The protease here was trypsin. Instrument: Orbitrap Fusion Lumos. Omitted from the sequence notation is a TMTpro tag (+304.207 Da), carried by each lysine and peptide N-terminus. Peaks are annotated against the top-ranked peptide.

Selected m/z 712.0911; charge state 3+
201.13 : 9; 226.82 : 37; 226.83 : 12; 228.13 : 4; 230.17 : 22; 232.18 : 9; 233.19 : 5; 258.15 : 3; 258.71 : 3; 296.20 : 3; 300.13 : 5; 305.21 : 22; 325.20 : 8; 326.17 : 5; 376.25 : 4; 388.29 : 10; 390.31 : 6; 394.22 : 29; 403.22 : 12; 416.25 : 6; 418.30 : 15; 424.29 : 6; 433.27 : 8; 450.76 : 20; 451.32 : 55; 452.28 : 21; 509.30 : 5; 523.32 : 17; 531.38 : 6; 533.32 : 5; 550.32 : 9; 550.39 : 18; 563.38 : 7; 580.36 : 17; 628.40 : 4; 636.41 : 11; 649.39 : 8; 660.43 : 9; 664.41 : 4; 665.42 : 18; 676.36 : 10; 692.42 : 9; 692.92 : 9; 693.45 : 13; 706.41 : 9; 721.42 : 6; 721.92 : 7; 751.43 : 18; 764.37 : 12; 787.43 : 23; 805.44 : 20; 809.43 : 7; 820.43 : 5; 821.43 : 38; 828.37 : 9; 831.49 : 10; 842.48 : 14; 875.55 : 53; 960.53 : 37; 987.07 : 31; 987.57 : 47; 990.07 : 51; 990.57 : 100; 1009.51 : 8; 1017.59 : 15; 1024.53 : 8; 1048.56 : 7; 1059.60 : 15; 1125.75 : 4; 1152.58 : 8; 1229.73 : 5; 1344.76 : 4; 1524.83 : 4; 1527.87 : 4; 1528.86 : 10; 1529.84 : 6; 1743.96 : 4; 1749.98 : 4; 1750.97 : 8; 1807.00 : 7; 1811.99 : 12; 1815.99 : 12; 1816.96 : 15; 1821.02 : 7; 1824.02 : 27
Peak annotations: cleaved tag (305.21); a1 (424.29); y1 (451.32); b1 (452.28); b2 (523.32); y4^2 (563.38); y2 (580.36); b3 (636.41); y6^2 (692.42); y6^2 M+1 (692.92); y3 (693.45); precursor-NH3^3 (706.41); b7^2 (721.42); b7^2 M+1 (721.92); b4 (751.43); b9^2 (842.48); b6 (1009.51); y4 (1125.75)
What it could be:
1) FAIDQ(deam)EKLEK (0.90)
Modifications: deamidation on Q5
Formula: C79[13C]21H163N15[15N]6O28
Theoretical neutral mass: 2133.2503 Da
Precursor mass error: +0.5 ppm
Measured neutral mass: 2133.251 Da